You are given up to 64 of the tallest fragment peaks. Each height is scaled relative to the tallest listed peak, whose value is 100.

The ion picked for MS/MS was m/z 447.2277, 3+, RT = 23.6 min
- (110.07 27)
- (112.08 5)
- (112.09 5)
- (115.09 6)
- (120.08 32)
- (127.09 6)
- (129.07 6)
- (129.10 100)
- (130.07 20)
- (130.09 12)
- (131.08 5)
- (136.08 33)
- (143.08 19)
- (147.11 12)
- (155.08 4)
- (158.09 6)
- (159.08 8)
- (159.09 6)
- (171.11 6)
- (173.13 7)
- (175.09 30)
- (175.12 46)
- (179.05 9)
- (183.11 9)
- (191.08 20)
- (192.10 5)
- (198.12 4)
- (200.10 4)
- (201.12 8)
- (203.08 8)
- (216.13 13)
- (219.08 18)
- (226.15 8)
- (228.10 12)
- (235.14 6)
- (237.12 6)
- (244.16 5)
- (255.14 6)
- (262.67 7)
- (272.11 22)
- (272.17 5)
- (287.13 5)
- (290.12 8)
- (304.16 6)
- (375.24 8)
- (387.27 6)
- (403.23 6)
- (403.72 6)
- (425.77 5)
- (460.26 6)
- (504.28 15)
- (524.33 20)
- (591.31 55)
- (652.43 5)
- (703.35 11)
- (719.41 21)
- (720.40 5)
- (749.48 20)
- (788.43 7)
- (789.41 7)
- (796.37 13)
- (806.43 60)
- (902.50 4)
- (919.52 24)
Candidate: MASMLSKSTVER
Probability: 0.99
Modified residues: none
Precursor mass error: -1.7 ppm
Explained intensity: 39%
Order not shown by the fragments: M1-A2
Peak annotations:
  175.12 y1
  304.16 y2
  403.23 y3
  504.28 y4
  591.31 y5
  719.41 y6
  806.43 y7
  403.72 y7++
  919.52 y8
  460.26 y8++
  203.08 b2
  290.12 b3
  158.09 y1-NH3
  287.13 y2-NH3
  788.43 y7-H2O
  789.41 y7-NH3
  902.50 y8-NH3
  272.11 b3-H2O
  175.09 a2
  112.09 R-NH3 immonium

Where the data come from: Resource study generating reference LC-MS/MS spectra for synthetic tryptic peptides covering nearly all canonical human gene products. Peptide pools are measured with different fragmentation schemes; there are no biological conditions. Sample conditions: run type: standard. Frag. method: HCD. Source: synthetic peptides.